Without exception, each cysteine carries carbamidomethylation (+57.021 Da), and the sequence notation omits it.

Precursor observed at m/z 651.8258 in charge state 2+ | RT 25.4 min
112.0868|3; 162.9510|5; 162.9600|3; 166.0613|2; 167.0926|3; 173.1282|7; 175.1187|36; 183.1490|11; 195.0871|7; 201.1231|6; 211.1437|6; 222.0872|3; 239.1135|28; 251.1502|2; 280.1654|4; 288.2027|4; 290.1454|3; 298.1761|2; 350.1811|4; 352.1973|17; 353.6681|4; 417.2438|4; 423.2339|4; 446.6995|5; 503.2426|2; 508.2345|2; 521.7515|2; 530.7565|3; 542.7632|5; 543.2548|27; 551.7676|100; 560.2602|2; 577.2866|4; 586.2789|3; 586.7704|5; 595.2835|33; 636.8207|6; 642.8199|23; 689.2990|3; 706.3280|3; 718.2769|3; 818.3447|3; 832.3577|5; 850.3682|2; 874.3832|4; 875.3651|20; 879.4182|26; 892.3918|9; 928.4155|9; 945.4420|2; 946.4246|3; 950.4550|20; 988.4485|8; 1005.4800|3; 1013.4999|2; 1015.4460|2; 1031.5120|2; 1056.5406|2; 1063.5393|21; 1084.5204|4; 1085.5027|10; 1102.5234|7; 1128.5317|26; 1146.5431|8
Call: LSPLGEEMRDR
P(correct): 99%
Chemical formula: C53H91N17O19S | Bonds covered: 8 of 10 | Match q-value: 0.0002 | Taxon: Homo sapiens | Measured neutral mass: 1301.637 Da | Order not fixed by the main ion series: G5-E6, M8-R9
Assignments: 551.7676 [y9++]; 175.1187 [y1]; 595.2835 [y10++]; 543.2548 [y9-NH3++]; 1128.5317 [b10]; 642.8199 [precursor-H2O++]; 875.3651 [y7-NH3]; 183.1490 [int(PL-CO)]; 1085.5027 [y9-NH3]; 892.3918 [y7]; 988.4485 [y8-NH3]; 173.1282 [a2]; 1102.5234 [y9]; 201.1231 [b2]; 211.1437 [int(PL)]; 542.7632 [y9-H2O++]; 586.7704 [y10-NH3++]; 446.6995 [y7++]; 874.3832 [y7-H2O]; 280.1654 [b3-H2O]; 353.6681 [y5++]; 1084.5204 [y9-H2O]; 577.2866 [y4]; 1005.4800 [y8]; 112.0868 [imm. R-NH3]; 290.1454 [y2]; 706.3280 [y5]; 689.2990 [y5-NH3]; 818.3447 [y6-NH3]; 586.2789 [y10-H2O++]; 560.2602 [y4-NH3]; 298.1761 [b3]; 503.2426 [y8++]; 1013.4999 [b9]

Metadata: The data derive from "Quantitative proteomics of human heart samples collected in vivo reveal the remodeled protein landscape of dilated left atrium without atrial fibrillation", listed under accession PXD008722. Organism: Homo sapiens. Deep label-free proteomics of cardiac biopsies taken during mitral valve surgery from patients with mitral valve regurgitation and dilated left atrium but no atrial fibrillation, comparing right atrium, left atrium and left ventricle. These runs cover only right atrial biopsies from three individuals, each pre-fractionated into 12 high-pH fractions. Experimental condition: material: right atrium biopsy; clinical group: mitral valve regurgitation; fraction: 11. Proteins were digested with trypsin. The instrument was Q Exactive, and the fragmentation method was HCD.